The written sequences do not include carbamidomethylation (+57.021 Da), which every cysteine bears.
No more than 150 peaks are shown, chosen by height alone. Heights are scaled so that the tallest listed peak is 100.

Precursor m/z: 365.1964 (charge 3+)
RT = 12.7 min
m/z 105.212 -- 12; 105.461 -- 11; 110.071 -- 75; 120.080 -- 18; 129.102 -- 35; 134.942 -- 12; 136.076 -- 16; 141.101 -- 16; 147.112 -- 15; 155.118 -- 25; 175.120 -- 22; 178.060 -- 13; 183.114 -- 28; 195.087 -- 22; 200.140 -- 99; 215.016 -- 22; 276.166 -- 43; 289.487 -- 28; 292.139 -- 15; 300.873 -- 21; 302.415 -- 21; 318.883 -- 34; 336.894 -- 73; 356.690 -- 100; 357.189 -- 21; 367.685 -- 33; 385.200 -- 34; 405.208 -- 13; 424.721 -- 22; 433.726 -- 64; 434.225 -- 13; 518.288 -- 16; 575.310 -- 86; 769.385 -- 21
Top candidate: NLPGHGLETR
Probability correct: 0.99
Competing matches: none
Precursor mass error: -0.2 ppm
Intensity explained: 63%
Cleavages seen: 8 of 9
Protein: Kallistatin (SERPINA4, P29622)
Order not fixed by the main ion series: N1-L2
Peak assignments:
175.120	y1
276.166	y2
405.208	y3
518.288	y4
575.310	y5
356.690	y6²⁺
769.385	y7
385.200	y7²⁺
433.726	y8²⁺
289.487	y8³⁺
424.721	y8-H2O²⁺
200.140	a2
195.087	internal GH
292.139	internal PGH
110.071	imm H
357.189	y6²⁺ M+1
434.225	y8²⁺ M+1

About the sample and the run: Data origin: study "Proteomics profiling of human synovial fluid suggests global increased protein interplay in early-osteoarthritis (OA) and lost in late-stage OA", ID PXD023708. Sample organism: Homo sapiens. Recorded for this sample: material: synovial fluid; clinical group: knee osteoarthritis. Proteolysis: trypsin. Fragmentation was carried out by HCD, with Q Exactive HF-X as the instrument.